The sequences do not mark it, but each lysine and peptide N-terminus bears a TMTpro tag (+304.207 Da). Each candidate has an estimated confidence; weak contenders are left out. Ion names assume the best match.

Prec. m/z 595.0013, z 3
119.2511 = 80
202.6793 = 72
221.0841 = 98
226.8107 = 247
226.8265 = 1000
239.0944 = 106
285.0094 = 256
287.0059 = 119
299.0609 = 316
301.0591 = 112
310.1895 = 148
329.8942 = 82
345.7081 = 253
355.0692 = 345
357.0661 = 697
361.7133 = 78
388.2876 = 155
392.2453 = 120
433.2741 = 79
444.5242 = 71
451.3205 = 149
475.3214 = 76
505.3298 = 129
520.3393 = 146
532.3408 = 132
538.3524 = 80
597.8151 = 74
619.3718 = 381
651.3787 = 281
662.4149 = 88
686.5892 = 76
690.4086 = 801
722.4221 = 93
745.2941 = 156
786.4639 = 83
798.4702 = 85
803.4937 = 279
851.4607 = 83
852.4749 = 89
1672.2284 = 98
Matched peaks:
y1+ +K	451.3205
y2+ +S[Dehydrated]	520.3393
y3+ +M	651.3787
y4+ +A	722.4221
y4++	361.7133
y5+ +E	851.4607
b1+ +S	392.2453
b2+ +I	505.3298
b3+ +N	619.3718
b4+ +A	690.4086
b5+ +L	803.4937
b5-NH3+	786.4639
a4+	662.4149
Sequence: SINALEEAMS[Dehydrated]K (good)
Theoretical neutral mass: 1781.9843 Da; Intensity explained: 35%; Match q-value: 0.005; Protein: Lon protease (lon, Q6MH16); Residues: 34-44; Taxon: Bdellovibrio bacteriovorus; Observed mass: 1781.982 Da; Residues the ladder does not order: none

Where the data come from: Proteolytic enzyme: trypsin. The data come from Orbitrap Fusion Lumos.